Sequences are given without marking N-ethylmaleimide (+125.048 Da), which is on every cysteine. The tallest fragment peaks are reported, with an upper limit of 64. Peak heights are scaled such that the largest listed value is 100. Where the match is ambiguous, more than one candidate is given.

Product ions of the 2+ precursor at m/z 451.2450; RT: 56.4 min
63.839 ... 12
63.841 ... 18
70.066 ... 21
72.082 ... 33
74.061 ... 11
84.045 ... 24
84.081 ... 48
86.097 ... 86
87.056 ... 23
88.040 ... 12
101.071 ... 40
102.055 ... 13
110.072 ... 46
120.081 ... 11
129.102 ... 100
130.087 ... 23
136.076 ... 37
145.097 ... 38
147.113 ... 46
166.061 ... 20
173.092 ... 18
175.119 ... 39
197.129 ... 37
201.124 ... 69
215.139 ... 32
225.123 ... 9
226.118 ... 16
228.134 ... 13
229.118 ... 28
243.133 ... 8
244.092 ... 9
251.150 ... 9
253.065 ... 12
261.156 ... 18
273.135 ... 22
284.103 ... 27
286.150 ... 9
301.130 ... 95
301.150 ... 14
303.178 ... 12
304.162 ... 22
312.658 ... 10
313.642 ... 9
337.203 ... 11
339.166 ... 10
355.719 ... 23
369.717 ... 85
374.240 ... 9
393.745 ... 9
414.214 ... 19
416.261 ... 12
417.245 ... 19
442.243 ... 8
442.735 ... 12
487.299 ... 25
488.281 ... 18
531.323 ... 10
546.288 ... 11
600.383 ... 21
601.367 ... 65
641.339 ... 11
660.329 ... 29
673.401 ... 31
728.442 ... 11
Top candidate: YHINLNK - highly likely
Molecular formula: C41H64N12O11; Mass error: -7.0 ppm; Source protein: Anillin (scra, Q9V4P1); Residues the ladder does not order: none
Assignments:
63.839 ... 12 <?>
63.841 ... 18 <?>
70.066 ... 21 <?>
72.082 ... 33 <?>
74.061 ... 11 <?>
84.045 ... 24 <?>
84.081 ... 48 <imm. K-NH3>
86.097 ... 86 <imm. L/I>
87.056 ... 23 <imm. N>
88.040 ... 12 <?>
101.071 ... 40 <?>
102.055 ... 13 <?>
110.072 ... 46 <imm. H>
120.081 ... 11 <?>
129.102 ... 100 <y1-H2O>
130.087 ... 23 <y1-NH3>
136.076 ... 37 <imm. Y>
145.097 ... 38 <?>
147.113 ... 46 <y1>
166.061 ... 20 <?>
173.092 ... 18 <?>
175.119 ... 39 <?>
197.129 ... 37 <?>
201.124 ... 69 <?>
215.139 ... 32 <?>
225.123 ... 9 <?>
226.118 ... 16 <?>
228.134 ... 13 <?>
229.118 ... 28 <?>
243.133 ... 8 <?>
244.092 ... 9 <?>
251.150 ... 9 <?>
253.065 ... 12 <?>
261.156 ... 18 <y2>
273.135 ... 22 <a2>
284.103 ... 27 <?>
286.150 ... 9 <?>
301.130 ... 95 <b2>
301.150 ... 14 <?>
303.178 ... 12 <?>
304.162 ... 22 <?>
312.658 ... 10 <b5-NH3^2>
313.642 ... 9 <?>
337.203 ... 11 <?>
339.166 ... 10 <?>
355.719 ... 23 <?>
369.717 ... 85 <y6^2>
374.240 ... 9 <y3>
393.745 ... 9 <?>
414.214 ... 19 <b3>
416.261 ... 12 <?>
417.245 ... 19 <?>
442.243 ... 8 <prec-H2O^2>
442.735 ... 12 <prec-NH3^2>
487.299 ... 25 <?>
488.281 ... 18 <y4>
531.323 ... 10 <?>
546.288 ... 11 <?>
600.383 ... 21 <?>
601.367 ... 65 <y5>
641.339 ... 11 <b5>
660.329 ... 29 <?>
673.401 ... 31 <?>
728.442 ... 11 <?>

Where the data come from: This sample is of Drosophila melanogaster origin. Experimental condition: strain: S2R+; material: cells; genotype: control knockdown (lacZ dsRNA). Digestion was done with trypsin. Peptides were fragmented with HCD and the spectra were recorded on Q Exactive Plus.